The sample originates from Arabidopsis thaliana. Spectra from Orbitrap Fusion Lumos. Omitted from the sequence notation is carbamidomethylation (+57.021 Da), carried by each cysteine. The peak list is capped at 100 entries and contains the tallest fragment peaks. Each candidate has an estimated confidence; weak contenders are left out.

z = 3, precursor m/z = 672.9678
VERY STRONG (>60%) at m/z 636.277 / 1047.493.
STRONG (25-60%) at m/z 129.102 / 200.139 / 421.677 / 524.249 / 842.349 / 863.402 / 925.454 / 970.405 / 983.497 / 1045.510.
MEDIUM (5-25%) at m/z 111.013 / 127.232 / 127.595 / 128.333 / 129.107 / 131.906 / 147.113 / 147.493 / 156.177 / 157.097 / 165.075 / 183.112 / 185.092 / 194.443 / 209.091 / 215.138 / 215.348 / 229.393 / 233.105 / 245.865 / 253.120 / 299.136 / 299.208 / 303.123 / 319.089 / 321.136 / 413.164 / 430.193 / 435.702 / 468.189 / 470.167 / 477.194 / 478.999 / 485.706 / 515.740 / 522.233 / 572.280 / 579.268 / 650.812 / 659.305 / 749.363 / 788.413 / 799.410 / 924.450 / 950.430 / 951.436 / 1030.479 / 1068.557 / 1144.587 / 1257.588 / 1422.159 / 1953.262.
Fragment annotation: 522.233 is y4, 636.277 is y5 +N, 749.363 is y6 +I, 863.402 is y7 +N, 950.430 is y8 +S, 1047.493 is y9 +P, 524.249 is y9++, 321.136 is b5++, 842.349 is b7 +SN, 421.677 is b7++, 970.405 is b8 +Q, 485.706 is b8++, 572.280 is y5-CH4SO, 799.410 is y7-CH4SO, 983.497 is y9-CH4SO, 515.740 is y9-NH3++, 579.268 is y10-H2O++, 413.164 is b7-NH3++, 215.138 is a2, 157.097 is PS-CO internal, 185.092 is PS internal, 299.136 is PSN internal
ID: LEHNM(ox)SNQPSNINEM(ox)AR
Probability: 99%
Modifications: oxidation on M5 and oxidation on M15; Formula: C79H129N27O31S2; Precursor error: +1.3 ppm; Explained intensity: 51%; Observed mass: 2015.882 Da; Residues whose order the peaks leave open: L1-M5, S6-N7, E14-R17